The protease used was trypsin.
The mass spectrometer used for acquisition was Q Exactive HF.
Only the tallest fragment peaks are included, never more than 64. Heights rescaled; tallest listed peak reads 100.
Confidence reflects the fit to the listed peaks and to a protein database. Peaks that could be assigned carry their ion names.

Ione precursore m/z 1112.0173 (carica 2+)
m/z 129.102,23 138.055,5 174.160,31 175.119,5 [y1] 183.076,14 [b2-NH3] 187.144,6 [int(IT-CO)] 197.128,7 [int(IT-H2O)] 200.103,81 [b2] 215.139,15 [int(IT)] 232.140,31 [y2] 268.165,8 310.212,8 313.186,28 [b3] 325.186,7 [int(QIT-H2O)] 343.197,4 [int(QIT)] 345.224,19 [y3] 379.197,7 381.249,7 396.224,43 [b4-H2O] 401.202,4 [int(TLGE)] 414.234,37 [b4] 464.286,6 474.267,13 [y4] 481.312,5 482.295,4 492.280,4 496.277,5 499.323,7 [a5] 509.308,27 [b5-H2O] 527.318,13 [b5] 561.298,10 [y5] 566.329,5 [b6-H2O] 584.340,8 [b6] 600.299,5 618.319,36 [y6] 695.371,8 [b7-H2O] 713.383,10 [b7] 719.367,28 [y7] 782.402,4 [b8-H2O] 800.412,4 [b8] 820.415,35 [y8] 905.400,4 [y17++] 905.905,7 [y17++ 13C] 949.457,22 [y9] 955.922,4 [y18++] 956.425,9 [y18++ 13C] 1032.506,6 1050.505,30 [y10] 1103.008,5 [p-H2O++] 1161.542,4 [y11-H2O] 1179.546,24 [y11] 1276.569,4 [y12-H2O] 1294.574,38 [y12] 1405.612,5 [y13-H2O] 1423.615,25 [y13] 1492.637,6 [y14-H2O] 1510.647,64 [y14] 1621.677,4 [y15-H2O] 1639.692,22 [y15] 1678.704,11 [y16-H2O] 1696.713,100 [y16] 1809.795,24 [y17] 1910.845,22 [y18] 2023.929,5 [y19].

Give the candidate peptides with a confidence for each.
AQITLGESEDETETTGSEIGR
ID confidence: 0.99

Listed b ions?
b2, b3, b4, b5, b6, b7 and b8.

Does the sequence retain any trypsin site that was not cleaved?
It has none.